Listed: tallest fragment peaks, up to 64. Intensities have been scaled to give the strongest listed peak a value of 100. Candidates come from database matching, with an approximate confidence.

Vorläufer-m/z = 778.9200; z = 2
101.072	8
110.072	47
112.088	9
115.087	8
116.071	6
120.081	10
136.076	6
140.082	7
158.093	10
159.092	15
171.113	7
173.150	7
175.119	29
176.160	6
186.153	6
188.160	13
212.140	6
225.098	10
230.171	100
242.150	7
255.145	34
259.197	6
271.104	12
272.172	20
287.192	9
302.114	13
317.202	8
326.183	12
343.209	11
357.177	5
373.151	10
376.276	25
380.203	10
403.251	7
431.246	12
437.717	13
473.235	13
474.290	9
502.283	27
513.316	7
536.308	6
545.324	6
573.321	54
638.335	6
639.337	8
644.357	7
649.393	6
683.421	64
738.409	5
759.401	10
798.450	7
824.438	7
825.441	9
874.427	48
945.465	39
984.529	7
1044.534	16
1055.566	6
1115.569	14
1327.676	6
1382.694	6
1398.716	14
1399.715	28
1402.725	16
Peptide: [+229.1629]-GGSAAWDAVAVAPR [0.90]
Molecular formula: C66[13C]4H110N19[15N]O20
Intensity explained: 65%
Residues whose order the peaks leave open: G2-S3
Peaks accounted for:
immonium R-NH3: 112.088
y1-NH3: 158.093
immonium W: 159.092
int AV: 171.113
y1: 175.119
tag ion: 230.171
int AVA: 242.150
y2-NH3: 255.145
a1: 259.197
y2: 272.172
b1: 287.192
int WD: 302.114
y3-NH3: 326.183
y3: 343.209
int DAVA: 357.177
int AWD: 373.151
a3: 403.251
b3: 431.246
a4: 474.290
b4: 502.283
y5: 513.316
a5: 545.324
b5: 573.321
y7: 683.421
b6: 759.401
y8: 798.450
b7: 874.427
b8: 945.465
y9: 984.529
b9: 1044.534
y10: 1055.566
b10: 1115.569

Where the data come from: Sample species: Mus musculus. Sample conditions: material: skeletal muscle. The protease here was trypsin. Mass spectrometer used: Q Exactive HF.